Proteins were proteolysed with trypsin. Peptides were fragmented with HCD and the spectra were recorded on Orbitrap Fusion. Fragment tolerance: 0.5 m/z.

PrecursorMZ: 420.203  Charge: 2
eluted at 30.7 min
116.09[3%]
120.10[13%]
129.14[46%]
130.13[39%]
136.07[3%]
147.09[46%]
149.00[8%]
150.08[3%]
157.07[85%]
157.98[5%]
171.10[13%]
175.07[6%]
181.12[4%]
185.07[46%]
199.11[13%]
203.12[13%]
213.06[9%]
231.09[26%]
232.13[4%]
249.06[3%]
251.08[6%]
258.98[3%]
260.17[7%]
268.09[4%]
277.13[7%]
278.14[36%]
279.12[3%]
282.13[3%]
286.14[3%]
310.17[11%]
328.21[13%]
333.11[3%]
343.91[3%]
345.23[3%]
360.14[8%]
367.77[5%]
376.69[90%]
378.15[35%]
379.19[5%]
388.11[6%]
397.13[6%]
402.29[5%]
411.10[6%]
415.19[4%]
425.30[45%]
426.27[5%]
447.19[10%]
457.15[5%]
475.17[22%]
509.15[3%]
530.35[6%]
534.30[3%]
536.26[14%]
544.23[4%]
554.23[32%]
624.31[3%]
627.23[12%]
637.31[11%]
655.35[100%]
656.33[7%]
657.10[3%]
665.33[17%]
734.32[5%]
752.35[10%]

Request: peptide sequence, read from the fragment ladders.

Precursor m/z = 420.203, charge = 2+, neutral mass = 838.391 Da.

Starting from water plus a proton (19.018), the y series reads from the C-terminus:
y1 147.09: +128.07 = K/Q
y2 278.14: +131.05 = M
y3 425.30: +147.16 = F
y4 554.23: +128.93 = E
y5 655.35: +101.12 = T
y6 752.35: +97.00 = P
Last y ion to MH+: 87.05 = S

Starting from a proton (1.007), the b series reads from the N-terminus:
b2 185.07: +184.06 = a gap (could be A + L/I, or P + S, in either order)
b3 286.14: +101.07 = T
b4 415.19: +129.05 = E
From: last b ion; to: whole peptide (MH+ - H2O); difference: 406.20 = an open gap

matched_peptide = SPTEFMK; calculated_mass = 838.389 Da. The mass differences alone cannot distinguish K from Q.

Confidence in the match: very high
Explained peaks: 120.10: immonium F | 129.14: y1-H2O | 147.09: y1 | 157.07: a2 | 185.07: b2 | 260.17: y2-H2O | 268.09: b3-H2O | 278.14: y2 | 286.14: b3 | 328.21: y5²⁺ | 376.69: y6²⁺ | 397.13: b4-H2O | 415.19: b4 | 425.30: y3 | 426.27: y3 isotope | 536.26: y4-H2O | 544.23: b5-H2O | 554.23: y4 | 637.31: y5-H2O | 655.35: y5 | 656.33: y5 isotope | 665.33: a6 | 734.32: y6-H2O | 752.35: y6